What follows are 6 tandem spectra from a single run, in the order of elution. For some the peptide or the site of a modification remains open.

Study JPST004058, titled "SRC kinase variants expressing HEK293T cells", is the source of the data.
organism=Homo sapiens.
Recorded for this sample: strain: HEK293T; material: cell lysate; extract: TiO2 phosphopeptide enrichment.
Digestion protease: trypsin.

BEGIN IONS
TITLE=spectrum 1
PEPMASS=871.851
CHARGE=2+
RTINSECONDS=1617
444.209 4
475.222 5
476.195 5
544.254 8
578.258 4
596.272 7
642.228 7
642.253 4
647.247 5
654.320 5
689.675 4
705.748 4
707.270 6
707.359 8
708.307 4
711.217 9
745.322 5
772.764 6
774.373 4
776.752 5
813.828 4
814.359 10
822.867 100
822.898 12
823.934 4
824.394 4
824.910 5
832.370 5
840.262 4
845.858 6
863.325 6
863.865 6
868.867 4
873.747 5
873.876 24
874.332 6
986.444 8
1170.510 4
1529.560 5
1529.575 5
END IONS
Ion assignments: 475.222 is y4 | 642.228 is y5 +S[Phospho] | 1529.575 is y12 | 986.444 is b8 | 544.254 is y5-H3PO4 | 1170.510 is b10-H3PO4 | 822.867 is prec-H3PO4++ | 863.325 is prec-NH3++
Call: RGPGLY[Phospho]YVDS[Phospho]EGNR
Estimated confidence: low, 45%
Alternatives: RGPGLYY[Phospho]VDS[Phospho]EGNR (low, 45%)
These differ only in where the modification sits.

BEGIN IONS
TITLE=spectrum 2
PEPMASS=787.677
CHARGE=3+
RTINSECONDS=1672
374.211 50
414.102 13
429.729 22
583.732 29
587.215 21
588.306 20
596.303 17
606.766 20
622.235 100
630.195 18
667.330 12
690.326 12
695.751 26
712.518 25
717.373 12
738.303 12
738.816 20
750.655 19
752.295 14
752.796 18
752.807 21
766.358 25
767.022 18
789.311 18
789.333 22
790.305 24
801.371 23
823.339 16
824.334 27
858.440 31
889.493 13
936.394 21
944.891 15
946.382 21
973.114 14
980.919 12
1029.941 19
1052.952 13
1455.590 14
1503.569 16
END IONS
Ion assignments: 374.211 is y3 +AQR | 588.306 is y5 +DV | 858.440 is y8 +AAQ | 429.729 is y8++ | 622.235 is b11++ | 695.751 is b12++ +M[Oxidation] | 1503.569 is b13 +L | 752.295 is b13++ | 823.339 is b15++ +AA | 944.891 is b17++ +QD | 1029.941 is b19++ +VA | 630.195 is int(PY[Phospho]AAM[Oxidation]) | 752.796 is b13++ isotope
Call: ADRDESSPY[Phospho]AAM[Oxidation]LAAQDVAQR
Estimated confidence: moderate, 70%
Alternatives: ADRDESS[Phospho]PYAAM[Oxidation]LAAQDVAQR (very low, 15%); something else (very low, 15%)
These differ only in where the modification sits.

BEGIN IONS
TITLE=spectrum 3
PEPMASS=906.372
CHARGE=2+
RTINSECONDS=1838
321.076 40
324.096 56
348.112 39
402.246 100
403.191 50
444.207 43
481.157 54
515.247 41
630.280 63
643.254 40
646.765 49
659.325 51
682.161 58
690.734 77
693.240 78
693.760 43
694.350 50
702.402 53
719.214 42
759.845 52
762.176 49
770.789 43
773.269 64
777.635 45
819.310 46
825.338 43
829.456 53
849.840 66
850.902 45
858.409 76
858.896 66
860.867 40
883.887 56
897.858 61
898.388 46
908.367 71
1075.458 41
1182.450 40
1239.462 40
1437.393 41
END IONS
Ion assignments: 402.246 is y3 +LNR | 829.456 is y7 | 324.096 is b2 +YC[Carbamidomethyl] | 682.161 is b4 +DY[Phospho] | 897.858 is prec-NH3++
Call: YC[Carbamidomethyl]DY[Phospho]ETAEQGLLNR
Estimated confidence: low, 55%
Alternatives: YC[Carbamidomethyl]DYET[Phospho]AEQGLLNR (very low, 30%)
These differ only in where the modification sits.

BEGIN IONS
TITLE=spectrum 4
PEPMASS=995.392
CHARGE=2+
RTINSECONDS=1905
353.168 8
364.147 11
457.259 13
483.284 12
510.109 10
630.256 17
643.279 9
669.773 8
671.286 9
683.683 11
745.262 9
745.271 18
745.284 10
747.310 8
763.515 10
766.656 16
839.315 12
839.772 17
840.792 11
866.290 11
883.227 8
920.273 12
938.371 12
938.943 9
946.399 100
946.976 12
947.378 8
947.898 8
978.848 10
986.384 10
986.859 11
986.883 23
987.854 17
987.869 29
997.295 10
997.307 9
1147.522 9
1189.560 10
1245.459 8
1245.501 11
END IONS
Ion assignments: 1245.501 is y10 | 364.147 is b3 +DTF | 630.256 is b5 +EH | 745.284 is b6 +D | 1147.522 is y10-H3PO4 | 946.399 is prec-H3PO4++ | 986.384 is prec-H2O++ | 986.883 is prec-NH3++
Call: DTFEHDPSES[Phospho]IDEFNK
Estimated confidence: very low, 35%
Alternatives: DTFEHDPS[Phospho]ESIDEFNK (very low, 25%); something else (low, 40%)
These differ only in where the modification sits.

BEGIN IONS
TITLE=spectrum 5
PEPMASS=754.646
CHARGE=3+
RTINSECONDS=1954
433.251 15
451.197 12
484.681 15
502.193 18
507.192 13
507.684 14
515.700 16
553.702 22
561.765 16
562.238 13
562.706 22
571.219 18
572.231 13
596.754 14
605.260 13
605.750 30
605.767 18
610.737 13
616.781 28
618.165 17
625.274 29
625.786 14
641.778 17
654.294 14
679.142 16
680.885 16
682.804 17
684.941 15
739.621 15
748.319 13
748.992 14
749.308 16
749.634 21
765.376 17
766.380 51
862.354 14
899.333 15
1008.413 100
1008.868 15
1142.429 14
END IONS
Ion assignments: 765.376 is y7 | 1008.413 is y8 +Y[Phospho] | 625.274 is y10++ +QI | 862.354 is y14++ | 899.333 is b8 | 507.192 is b9++ +N | 571.219 is b10++ +Q | 1008.868 is b17++ | 562.706 is b10-NH3++
Call: GNHETDNMNQIY[Phospho]GFEGEVK
Estimated confidence: high, 90%

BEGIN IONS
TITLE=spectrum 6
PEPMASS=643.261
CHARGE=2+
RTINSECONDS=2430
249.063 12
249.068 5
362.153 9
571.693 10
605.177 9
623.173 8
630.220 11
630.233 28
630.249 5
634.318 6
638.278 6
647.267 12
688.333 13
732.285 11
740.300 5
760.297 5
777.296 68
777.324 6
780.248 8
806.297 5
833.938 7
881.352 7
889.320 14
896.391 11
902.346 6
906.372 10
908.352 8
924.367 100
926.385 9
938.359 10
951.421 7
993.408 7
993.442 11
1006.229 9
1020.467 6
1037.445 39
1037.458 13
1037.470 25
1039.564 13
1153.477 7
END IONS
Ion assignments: 249.068 is y2 +DD | 362.153 is y3 +L | 630.233 is b5 | 777.296 is b6 +F | 924.367 is b7 +F | 1037.445 is b8 +L | 638.278 is y5-H2O | 906.372 is b7-H2O
Call: KSGNY[Phospho]FFLDD
Estimated confidence: high, 90%